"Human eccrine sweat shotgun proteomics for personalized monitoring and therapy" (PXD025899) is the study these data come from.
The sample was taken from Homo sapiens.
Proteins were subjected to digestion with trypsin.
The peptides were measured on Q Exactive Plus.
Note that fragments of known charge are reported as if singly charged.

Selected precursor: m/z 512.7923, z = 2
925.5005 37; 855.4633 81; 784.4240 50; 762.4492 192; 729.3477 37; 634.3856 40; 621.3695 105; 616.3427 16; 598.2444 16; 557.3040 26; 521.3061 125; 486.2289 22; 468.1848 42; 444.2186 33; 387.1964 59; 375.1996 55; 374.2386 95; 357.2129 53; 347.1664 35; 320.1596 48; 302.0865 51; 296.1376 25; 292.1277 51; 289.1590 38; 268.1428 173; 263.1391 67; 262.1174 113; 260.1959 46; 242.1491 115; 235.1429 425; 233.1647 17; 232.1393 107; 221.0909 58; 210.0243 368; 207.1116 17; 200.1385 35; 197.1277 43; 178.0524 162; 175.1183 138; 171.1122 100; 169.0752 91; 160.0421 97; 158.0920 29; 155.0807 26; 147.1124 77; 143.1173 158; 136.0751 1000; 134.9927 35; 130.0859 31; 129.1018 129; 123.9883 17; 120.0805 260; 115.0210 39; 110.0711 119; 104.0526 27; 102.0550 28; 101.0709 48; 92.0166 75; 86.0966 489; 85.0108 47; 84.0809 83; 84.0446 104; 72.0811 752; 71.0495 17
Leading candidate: VYGAIFNIK
Confidence in the match: strong
Chemical formula: C50H77N11O12
Monoisotopic mass: 1023.5753 Da
Share of listed intensity explained: 61%
Cleavages seen: 7 of 8
Protein: Glycine N-acyltransferase-like protein 2 (GLYATL2, Q8WU03)
Species: Homo sapiens
Observed mass: 1023.570 Da
Residues whose order the peaks leave open: V1-Y2
Annotation:
147.1124: y(1) +K
260.1959: y(2) +I
374.2386: y(3) +N
521.3061: y(4) +F
634.3856: y(5) +I
762.4492: y(7) +GA
263.1391: b(2) +VY
320.1596: b(3) +G
129.1018: y(1)-H2O
130.0859: y(1)-NH3
357.2129: y(3)-NH3
235.1429: a(2)
221.0909: internal-YG
242.1491: internal-GAI
262.1174: internal-FN
292.1277: internal-YGA
375.1996: internal-IFN
72.0811: imm(V)
84.0809: imm(K-NH3)
86.0966: imm(L/I)
120.0805: imm(F)
136.0751: imm(Y)